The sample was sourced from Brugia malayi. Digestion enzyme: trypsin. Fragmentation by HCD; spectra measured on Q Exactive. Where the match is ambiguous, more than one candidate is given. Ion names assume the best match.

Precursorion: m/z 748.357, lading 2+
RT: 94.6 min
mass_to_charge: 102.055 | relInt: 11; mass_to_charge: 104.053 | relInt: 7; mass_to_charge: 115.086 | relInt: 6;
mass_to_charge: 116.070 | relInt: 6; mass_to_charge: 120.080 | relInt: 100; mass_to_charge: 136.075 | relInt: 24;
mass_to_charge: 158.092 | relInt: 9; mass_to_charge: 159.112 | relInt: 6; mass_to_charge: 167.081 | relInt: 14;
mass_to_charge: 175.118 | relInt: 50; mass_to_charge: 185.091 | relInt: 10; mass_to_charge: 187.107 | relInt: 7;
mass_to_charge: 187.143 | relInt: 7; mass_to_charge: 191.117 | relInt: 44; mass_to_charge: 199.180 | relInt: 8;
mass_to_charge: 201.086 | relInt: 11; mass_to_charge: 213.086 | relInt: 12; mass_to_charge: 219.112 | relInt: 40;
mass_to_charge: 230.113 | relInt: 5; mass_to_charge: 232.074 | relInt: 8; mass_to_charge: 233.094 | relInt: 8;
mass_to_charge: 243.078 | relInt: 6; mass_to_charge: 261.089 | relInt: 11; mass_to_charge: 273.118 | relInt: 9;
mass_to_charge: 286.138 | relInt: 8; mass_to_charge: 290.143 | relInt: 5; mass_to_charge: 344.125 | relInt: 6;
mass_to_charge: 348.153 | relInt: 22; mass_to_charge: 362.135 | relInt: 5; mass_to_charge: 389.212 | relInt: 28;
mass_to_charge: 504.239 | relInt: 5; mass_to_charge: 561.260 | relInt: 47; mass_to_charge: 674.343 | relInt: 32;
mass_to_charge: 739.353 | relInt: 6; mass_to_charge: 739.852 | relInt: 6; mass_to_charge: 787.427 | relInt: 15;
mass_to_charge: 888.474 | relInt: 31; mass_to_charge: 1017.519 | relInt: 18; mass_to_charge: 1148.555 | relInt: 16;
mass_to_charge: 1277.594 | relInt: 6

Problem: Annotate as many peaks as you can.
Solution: 175.118 y(1) +R, 290.143 y(2) +D, 389.212 y(3) +V, 504.239 y(4) +D, 561.260 y(5) +G, 674.343 y(6) +L, 787.427 y(7) +L, 888.474 y(8) +T, 1017.519 y(9) +E, 1148.555 y(10) +M, 1277.594 y(11) +E, 219.112 b(2) +FA, 348.153 b(3) +E, 158.092 y(1)-NH3, 273.118 y(2)-NH3, 191.117 a(2), 739.353 p-H2O++, 201.086 internal AE, 233.094 internal EM-CO, 243.078 internal EM-H2O, 261.089 internal EM, 286.138 internal LGD, 344.125 internal MET-H2O, 362.135 internal MET, 102.055 immonium E, 104.053 immonium M, 120.080 immonium F, 739.852 p-H2O++ isotope

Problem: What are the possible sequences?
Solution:
- FAEMETLLGDVDR (confident, 99%)

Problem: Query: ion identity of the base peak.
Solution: It is immonium F at m/z 120.080: the immonium ion of phenylalanine.

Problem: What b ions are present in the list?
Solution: b2 and b3.

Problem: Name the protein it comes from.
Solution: TPR_REGION domain-containing protein (Bm13922, A0A4E9FPB5), residues 492 to 504 (other genes whose proteins hold it: 1).